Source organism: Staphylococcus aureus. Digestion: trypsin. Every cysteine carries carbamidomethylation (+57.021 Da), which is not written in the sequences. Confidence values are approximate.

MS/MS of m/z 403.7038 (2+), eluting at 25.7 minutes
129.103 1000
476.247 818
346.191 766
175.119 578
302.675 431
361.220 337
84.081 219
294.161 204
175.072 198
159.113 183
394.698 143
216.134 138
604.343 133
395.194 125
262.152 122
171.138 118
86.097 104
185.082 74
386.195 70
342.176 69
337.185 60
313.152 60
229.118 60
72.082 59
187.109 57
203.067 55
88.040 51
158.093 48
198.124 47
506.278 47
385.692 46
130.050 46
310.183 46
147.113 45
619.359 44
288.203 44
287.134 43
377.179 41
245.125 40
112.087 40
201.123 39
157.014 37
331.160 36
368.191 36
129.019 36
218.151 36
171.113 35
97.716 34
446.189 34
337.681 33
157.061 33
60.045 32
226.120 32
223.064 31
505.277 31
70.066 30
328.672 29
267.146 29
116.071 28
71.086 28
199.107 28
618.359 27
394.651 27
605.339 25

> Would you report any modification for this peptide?
No modification to report.

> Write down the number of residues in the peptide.
The peptide is 7 residues long.

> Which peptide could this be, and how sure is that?
DSKDVSR (0.99)

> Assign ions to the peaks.
476.247: y4; 346.191: y6++; 175.119: y1; 302.675: y5++; 361.220: y3; 84.081: imm. K-NH3; 294.161: y5-NH3++; 175.072: a2; 159.113: int VS-CO; 394.698: parent-H2O++; 216.134: int SK; 604.343: y5; 395.194: parent-NH3++; 262.152: y2; 337.185: y6-H2O++; 313.152: b3-H2O; 72.082: imm. V; 187.109: int VS; 203.067: b2; 88.040: a1; 158.093: y1-NH3; 198.124: int SK-H2O; 245.125: y2-NH3; 112.087: imm. R-NH3; 331.160: b3; 446.189: b4; 337.681: y6-NH3++; 60.045: imm. S

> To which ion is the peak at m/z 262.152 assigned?
m/z 262.152 is labelled y2, which refers to the last 2 residues (SR), charge 1+.

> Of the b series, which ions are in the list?
b2, b3 and b4.

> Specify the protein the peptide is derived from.
UPF0457 protein SAV2173 (SAV2173, Q931G8), residues 44 to 50.

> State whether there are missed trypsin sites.
1 in total, after K3.